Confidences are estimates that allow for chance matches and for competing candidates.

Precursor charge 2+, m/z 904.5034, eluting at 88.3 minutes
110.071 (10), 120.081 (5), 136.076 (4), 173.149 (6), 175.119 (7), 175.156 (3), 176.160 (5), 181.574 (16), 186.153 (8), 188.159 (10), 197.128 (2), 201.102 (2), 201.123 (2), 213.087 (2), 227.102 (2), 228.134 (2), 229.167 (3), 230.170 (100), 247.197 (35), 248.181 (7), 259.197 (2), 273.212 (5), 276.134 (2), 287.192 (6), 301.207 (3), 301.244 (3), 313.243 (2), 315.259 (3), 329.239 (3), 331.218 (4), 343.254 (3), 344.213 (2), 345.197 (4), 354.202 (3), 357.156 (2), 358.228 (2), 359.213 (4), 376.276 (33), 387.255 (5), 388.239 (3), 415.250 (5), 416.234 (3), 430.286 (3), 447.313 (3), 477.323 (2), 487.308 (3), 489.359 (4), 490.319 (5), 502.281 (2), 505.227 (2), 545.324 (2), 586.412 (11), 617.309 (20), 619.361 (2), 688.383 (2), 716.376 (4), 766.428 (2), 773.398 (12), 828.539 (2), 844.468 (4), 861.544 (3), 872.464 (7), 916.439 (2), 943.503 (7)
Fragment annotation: y1+ +K(tmt) (376.28), y2+ +N (490.32), y3+ +E (619.36), y4+ +F (766.43), b1+ +(tmt)-G (287.19), b2+ +Q (415.25), b3+ +S (502.28), b4+ +D (617.31), b5+ +V (716.38), b6+ +G (773.40), b7+ +V (872.46), b8+ +A (943.50), a1+ (259.20), a2+ (387.26), a5+ (688.38), a7+ (844.47), internal GVA (228.13), F immonium (120.08), tag ion (230.17)
Peptide call: (tmt)-GQSDVGVAVFENK(tmt) - 0.99
Precursor mass error: +2.3 ppm
Intensity explained: 51%
Backbone bonds with an ion: 12 of 12
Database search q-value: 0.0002
Residues whose order the peaks leave open: none

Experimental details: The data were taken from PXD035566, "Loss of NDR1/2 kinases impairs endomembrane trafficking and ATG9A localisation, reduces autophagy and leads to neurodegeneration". Taxonomy: Mus musculus. Conditions of this sample: strain: C57BL/6J background; material: hippocampus; time: postnatal day 20; extract: total proteome (phospho-enrichment flow-through), high-pH reversed-phase fraction; tmt mix: 5 control and 5 Ndr1/2 double knockout hippocampi; fraction: high-pH fraction 4. Enzymatic digestion was performed using trypsin. Mass spectrometer: Orbitrap Eclipse. Fragmentation method: HCD.